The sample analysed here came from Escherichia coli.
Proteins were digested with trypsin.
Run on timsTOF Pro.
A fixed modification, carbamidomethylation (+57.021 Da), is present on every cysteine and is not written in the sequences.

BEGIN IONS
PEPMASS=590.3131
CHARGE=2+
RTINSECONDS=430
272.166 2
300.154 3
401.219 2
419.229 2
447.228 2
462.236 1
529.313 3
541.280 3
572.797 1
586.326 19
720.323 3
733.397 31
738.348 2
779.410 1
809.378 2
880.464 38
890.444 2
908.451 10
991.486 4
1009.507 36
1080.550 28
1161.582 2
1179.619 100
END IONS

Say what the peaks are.
300.154  b3
401.219  y3
419.229  a4
447.228  b4
462.236  FGKE internal
529.313  y4
586.326  y5
733.397  y6
779.410  b7
880.464  y7
890.444  b8-18
908.451  b8
991.486  y8-18
1009.507  y8
1080.550  y9
1179.619  prec

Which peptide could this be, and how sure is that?
VAEFFGKEPR [0.99]